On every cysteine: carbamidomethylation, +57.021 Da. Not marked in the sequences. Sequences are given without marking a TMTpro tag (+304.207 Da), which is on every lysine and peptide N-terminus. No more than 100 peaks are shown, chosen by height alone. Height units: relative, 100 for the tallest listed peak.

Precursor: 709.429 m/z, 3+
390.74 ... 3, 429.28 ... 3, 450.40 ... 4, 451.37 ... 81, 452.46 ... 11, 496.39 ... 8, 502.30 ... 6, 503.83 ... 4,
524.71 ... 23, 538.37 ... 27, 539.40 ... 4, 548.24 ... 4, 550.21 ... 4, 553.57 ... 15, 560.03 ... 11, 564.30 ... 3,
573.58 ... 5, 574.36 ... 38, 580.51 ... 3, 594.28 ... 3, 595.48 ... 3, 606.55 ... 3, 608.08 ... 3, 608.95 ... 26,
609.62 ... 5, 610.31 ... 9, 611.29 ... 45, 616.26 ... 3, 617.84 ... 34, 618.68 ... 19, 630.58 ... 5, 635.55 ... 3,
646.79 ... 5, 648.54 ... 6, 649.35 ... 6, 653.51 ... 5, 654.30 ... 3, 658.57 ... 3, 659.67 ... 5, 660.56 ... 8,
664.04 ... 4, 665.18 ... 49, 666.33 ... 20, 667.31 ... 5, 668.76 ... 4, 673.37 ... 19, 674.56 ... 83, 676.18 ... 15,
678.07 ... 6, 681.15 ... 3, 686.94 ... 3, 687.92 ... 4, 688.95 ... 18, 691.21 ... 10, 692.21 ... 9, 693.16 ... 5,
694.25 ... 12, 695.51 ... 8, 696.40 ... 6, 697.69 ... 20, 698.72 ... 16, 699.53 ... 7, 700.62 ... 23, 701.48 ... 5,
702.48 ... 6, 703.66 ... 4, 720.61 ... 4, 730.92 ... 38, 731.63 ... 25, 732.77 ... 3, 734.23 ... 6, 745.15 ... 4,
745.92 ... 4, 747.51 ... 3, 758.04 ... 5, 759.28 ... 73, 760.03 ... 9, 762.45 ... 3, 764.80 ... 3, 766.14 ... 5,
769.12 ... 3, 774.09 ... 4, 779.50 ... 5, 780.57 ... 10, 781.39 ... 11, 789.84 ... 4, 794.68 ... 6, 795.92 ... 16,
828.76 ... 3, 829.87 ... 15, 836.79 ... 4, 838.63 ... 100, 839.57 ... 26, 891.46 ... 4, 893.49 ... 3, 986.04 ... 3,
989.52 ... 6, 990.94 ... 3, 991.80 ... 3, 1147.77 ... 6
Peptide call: M[Oxidation]SLLQLVEILQSK, confident
Mods: oxidation on M1
Bonds covered: 6 of 12
From protein: Unconventional myosin-Ic (MYO1C, O00159)
Location: 606-618
Organism: Homo sapiens
Precursor neutral mass: 2125.265 Da
Order not fixed by the main ion series: M1-Q5, L6-V7, E8-I9
Peak labels: y1 at 451.37; y1 isotope at 452.46; y2 at 538.37; b7++ at 553.57; b8++ or y8++ at 617.84; b9++ at 674.56; b10++ at 730.92; y4 at 779.50; b5 at 893.49

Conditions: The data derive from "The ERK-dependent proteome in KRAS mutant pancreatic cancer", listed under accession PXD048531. Material from Homo sapiens was analysed. Conditions of this sample: material: cultured cells; health: pancreatic ductal adenocarcinoma (KRAS mutant); extract: total peptides (global proteome); multiplexed conditions: SCH772984 1 uM vs vehicle (DMSO), 1 h and 24 h; fraction: 16. Enzyme used for proteolysis: trypsin. Run on Orbitrap Fusion Lumos, fragmented with CID. Fragments were measured at unit resolution, so match them within 0.5 m/z.